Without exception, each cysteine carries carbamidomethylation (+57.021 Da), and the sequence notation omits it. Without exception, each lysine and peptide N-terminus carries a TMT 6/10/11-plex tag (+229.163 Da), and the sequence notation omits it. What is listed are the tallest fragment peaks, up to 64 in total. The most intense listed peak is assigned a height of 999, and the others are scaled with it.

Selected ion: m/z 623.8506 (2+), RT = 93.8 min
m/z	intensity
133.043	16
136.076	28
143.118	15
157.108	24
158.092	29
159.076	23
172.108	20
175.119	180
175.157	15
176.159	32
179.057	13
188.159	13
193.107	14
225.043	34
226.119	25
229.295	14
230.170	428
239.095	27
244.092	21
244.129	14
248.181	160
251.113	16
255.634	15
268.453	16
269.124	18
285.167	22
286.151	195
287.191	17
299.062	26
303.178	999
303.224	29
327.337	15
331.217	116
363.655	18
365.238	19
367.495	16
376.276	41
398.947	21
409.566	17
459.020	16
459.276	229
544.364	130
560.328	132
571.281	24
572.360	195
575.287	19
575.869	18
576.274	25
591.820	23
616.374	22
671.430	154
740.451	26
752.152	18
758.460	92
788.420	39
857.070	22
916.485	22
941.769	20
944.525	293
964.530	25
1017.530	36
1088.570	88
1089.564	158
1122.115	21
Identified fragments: 175.119 y1, 303.178 y2, 576.274 y5, 788.420 y7, 916.485 y8, 331.217 b1, 459.276 b2, 572.360 b3, 671.430 b4, 758.460 b5, 944.525 b7, 157.108 y1-H2O, 158.092 y1-NH3, 285.167 y2-H2O, 286.151 y2-NH3, 740.451 b5-H2O, 303.224 a1, 544.364 a3, 159.076 internal SA, 244.092 internal DQ, 230.170 whole tag
Peptide call: TQIVSADQR (prob. 99%)
Mass error: -1.1 ppm; Explained intensity: 71%; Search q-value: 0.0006; From protein: Unconventional myosin-Vb (MYO5B, Q9ULV0); Residues: 1266-1274; Order not fixed by the main ion series: A6-D7

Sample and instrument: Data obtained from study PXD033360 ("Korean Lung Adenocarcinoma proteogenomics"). The sample was obtained from Homo sapiens. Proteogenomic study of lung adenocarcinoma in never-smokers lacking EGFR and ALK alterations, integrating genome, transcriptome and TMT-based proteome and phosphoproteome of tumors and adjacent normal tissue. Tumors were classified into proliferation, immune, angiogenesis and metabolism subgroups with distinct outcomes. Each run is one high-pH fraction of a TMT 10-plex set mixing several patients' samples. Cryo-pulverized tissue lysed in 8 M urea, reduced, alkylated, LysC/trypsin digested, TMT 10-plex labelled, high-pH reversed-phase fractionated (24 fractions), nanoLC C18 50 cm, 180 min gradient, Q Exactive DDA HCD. Digestion was done with trypsin. Acquisition: HCD on Q Exactive.